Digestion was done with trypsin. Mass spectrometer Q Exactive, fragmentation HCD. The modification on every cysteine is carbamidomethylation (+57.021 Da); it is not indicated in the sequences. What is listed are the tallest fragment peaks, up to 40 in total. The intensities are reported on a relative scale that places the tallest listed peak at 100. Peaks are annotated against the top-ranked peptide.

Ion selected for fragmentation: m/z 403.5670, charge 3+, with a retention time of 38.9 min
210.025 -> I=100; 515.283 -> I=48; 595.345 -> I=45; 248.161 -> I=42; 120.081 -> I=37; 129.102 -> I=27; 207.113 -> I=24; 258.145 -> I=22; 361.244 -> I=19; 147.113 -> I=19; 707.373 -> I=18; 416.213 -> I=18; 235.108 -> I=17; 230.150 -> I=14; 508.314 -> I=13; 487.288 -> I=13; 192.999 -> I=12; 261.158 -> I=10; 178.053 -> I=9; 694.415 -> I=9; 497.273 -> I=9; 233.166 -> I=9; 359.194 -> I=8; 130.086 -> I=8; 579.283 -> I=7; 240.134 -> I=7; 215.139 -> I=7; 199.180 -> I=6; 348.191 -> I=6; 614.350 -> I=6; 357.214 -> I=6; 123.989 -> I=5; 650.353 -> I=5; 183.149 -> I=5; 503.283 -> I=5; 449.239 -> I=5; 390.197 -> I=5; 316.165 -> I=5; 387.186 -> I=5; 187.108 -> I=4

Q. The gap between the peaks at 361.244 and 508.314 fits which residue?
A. That is a gap of 147.070, so it matches phenylalanine (F) (residue mass 147.068).

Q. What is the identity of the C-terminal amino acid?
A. K = lysine.

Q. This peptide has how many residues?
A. 11 residues.

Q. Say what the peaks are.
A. y1 +K (147.113); y2 +T (248.161); y3 +I (361.244); y4 +F (508.314); y5 +S (595.345); y6 +V (694.415); b2 +KE (258.145); b3 +T (359.194); b4 +G (416.213); b5 +V (515.283); b6 +V (614.350); y1-H2O (129.102); y1-NH3 (130.086); b2-H2O (240.134); b5-H2O (497.273); a2 (230.150); a5 (487.288); internal-VS (187.108); internal-SF-CO (207.113); internal-IT (215.139); internal-FI-CO (233.166); internal-SF (235.108); internal-FI (261.158); internal-SFI (348.191); internal-TGVV (357.214); internal-ETGV (387.186); internal-SFIT (449.239); immonium F (120.081)

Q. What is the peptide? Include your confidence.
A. KETGVVSFITK, very high

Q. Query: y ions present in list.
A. y1, y2, y3, y4, y5 and y6.